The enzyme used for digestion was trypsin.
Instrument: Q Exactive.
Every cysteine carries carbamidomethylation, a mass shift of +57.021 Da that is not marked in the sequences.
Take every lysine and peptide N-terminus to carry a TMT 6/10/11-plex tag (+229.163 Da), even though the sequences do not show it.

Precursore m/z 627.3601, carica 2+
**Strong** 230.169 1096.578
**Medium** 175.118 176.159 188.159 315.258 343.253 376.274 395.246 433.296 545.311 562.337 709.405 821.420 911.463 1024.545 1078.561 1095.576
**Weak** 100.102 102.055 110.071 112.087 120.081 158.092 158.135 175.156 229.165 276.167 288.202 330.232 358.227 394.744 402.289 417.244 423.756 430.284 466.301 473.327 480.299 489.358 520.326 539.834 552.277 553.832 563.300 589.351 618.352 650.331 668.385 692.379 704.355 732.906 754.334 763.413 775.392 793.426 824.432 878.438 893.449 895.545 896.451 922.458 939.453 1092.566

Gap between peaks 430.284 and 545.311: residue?
The gap comes to 115.027. The residue that fits is aspartate (D), residue mass 115.027.

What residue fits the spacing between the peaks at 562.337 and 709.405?
A residue mass of 147.068, that of phenylalanine (F), matches the observed gap of 147.068.

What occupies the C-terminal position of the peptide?
The residue is lysine (K).

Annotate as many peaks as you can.
102.055 is immonium E | 120.081 is immonium F | 230.169 is whole tag | 315.258 is a1 | 343.253 is b1 | 376.274 is y1 | 402.289 is a2 | 430.284 is b2 | 433.296 is y2 | 545.311 is b3 | 562.337 is y3 | 618.352 is parent-H2O++ | 692.379 is b4 | 709.405 is y4 | 793.426 is a5 | 821.420 is b5 | 824.432 is y5 | 878.438 is b6 | 893.449 is y6-H2O | 911.463 is y6

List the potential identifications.
LSDFEGK
Confidence: very strong, 99%

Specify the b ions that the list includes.
b1, b2, b3, b4, b5 and b6.

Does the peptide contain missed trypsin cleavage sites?
Zero.

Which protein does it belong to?
thioredoxin-dependent peroxiredoxin (NEMVEDRAFT_v1g188090, A7SC77), residues 78 to 84.